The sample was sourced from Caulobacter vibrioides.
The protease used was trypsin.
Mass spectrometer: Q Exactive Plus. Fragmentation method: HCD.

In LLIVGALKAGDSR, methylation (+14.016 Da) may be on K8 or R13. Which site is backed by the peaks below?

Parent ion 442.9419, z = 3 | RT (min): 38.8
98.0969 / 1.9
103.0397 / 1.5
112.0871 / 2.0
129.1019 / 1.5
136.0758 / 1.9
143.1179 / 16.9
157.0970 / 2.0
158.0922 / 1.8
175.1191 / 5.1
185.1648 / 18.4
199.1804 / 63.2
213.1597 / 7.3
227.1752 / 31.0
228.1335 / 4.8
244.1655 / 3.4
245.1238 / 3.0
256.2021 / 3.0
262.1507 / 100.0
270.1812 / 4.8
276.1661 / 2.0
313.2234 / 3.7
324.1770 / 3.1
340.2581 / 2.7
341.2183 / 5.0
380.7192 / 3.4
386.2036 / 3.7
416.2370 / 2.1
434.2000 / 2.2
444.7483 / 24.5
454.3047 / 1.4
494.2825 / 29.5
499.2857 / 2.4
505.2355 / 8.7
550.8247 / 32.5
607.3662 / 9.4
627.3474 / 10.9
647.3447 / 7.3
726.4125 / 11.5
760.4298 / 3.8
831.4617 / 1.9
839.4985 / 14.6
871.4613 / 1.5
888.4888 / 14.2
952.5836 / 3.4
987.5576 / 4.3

The modified residue is K8: LLIVGALK[+14.0157]AGDSR. The evidence from y1+ at 175.1191, y2+ at 262.1507 and y5+ at 505.2355 fits K8 and not R13.

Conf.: 90%
Peak identities: 175.1191 y1+; 262.1507 y2+; 434.2000 y4+; 505.2355 y5+; 647.3447 y6+; 324.1770 y6++; 760.4298 y7+; 380.7192 y7++; 831.4617 y8+; 416.2370 y8++; 888.4888 y9+; 444.7483 y9++; 987.5576 y10+; 494.2825 y10++; 550.8247 y11++; 607.3662 y12++; 227.1752 b2+; 340.2581 b3+; 158.0922 y1-NH3+; 245.1238 y2-NH3+; 871.4613 y9-NH3+; 199.1804 a2+; 129.1019 VG-CO internal; 157.0970 VG internal; 185.1648 IV-CO internal; 213.1597 IV internal; 228.1335 VGA internal; 256.2021 LK[+14.0157] internal; 270.1812 IVG internal; 341.2183 IVGA internal; 386.2036 K[+14.0157]AGD internal; 112.0871 R-NH3 immonium